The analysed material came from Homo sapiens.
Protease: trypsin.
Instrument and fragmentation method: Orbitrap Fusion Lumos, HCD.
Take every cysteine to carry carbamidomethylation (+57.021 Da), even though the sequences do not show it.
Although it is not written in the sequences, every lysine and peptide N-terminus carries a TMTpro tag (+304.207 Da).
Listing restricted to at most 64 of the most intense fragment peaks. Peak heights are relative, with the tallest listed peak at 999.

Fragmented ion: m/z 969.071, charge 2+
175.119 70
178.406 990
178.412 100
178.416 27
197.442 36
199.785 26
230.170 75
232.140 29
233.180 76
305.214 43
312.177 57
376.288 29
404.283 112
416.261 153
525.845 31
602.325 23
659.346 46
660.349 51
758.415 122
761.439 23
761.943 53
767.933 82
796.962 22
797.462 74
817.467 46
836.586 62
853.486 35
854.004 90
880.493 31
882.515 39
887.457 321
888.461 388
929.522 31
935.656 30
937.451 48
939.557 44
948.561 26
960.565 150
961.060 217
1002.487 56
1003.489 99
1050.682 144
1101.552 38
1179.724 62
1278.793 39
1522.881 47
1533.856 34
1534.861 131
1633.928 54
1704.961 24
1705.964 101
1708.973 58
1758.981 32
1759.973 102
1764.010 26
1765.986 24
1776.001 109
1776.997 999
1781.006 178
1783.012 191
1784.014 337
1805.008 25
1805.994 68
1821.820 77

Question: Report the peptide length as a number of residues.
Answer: 13 amino acid residues.

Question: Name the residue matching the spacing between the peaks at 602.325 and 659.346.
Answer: Measured gap 57.021 versus residue mass 57.021: a match to glycine (G).

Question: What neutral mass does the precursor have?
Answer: The value is 1936.127 Da, the product of (m/z − 1.00728) and 2.

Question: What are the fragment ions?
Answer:
- 175.119: y1
- 232.140: y2
- 416.261: y4
- 602.325: y6
- 659.346: y7
- 758.415: y8
- 887.457: y9
- 1002.487: y10
- 1101.552: y11
- 1533.856: y12
- 404.283: b1
- 836.586: b2
- 935.656: b3
- 1050.682: b4
- 1179.724: b5
- 1278.793: b6
- 761.439: b9^2+
- 796.962: b10^2+
- 376.288: a1
- 305.214: cleaved tag

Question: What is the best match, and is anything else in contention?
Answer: VKVDEVGGEALGR
Match confidence: 99%

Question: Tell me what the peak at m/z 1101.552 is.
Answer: The peak at m/z 1101.552 is the ion y11, which here means the last 11 residues (VDEVGGEALGR), charge 1+.

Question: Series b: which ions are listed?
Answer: b1, b2, b3, b4, b5, b6, b9 and b10.

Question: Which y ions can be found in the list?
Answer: y1, y2, y4, y6, y7, y8, y9, y10, y11 and y12.